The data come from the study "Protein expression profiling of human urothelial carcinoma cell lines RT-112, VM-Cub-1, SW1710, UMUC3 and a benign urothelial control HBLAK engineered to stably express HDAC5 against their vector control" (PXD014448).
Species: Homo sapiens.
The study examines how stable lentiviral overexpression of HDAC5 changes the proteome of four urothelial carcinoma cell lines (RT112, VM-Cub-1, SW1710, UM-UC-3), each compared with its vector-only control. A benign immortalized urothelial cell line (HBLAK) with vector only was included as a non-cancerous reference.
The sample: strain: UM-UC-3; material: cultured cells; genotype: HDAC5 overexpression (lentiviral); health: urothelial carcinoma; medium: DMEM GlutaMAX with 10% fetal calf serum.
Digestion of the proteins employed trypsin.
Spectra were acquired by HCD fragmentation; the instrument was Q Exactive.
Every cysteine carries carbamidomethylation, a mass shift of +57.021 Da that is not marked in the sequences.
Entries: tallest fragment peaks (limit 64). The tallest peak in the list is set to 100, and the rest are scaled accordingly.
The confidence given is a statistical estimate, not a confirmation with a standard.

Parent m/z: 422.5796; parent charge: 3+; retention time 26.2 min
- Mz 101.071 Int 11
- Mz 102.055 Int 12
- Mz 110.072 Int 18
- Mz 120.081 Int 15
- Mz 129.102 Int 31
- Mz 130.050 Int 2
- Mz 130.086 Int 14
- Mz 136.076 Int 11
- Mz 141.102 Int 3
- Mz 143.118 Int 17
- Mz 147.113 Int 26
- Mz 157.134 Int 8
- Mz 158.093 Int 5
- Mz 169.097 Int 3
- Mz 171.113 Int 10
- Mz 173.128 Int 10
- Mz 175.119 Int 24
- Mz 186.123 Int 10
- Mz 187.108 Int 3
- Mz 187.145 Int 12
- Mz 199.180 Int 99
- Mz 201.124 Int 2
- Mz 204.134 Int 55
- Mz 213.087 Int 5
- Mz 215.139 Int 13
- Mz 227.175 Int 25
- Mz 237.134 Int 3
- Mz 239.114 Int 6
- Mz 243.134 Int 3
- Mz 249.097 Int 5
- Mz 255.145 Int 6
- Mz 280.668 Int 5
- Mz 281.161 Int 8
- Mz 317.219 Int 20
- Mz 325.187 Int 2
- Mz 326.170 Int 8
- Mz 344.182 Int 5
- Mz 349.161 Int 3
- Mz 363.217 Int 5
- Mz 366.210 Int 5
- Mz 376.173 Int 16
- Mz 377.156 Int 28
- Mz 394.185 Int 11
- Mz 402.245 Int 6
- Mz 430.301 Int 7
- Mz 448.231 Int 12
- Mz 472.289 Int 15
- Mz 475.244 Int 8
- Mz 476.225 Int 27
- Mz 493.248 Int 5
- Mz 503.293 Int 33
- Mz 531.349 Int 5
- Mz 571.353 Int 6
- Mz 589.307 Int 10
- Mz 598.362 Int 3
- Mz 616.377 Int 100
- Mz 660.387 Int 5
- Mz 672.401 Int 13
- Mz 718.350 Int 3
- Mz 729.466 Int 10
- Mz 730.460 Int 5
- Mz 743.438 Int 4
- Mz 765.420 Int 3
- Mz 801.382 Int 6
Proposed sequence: QQHVIETLIGK - 0.99
Mods: none | Calculated monoisotopic mass: 1264.7139 Da | Error: +2.4 ppm | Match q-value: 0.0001 | From protein: T-complex protein 1 subunit epsilon (CCT5, P48643) | Organism: Homo sapiens | Order not fixed by the main ion series: Q1-H3
Fragment assignments:
y1: 147.11
y2: 204.13
y3: 317.22
y4: 430.30
y5: 531.35
y6: 660.39
b3: 394.19
b4: 493.25
y1-H2O: 129.10
y1-NH3: 130.09
y2-H2O: 186.12
y2-NH3: 187.11
b2-H2O: 239.11
b3-H2O: 376.17
b3-NH3: 377.16
b4-H2O: 475.24
b4-NH3: 476.23
b5-NH3: 589.31
b6-NH3: 718.35
a1: 101.07
int(IET-H2O): 326.17
int(IET): 344.18
imm E: 102.06
imm H: 110.07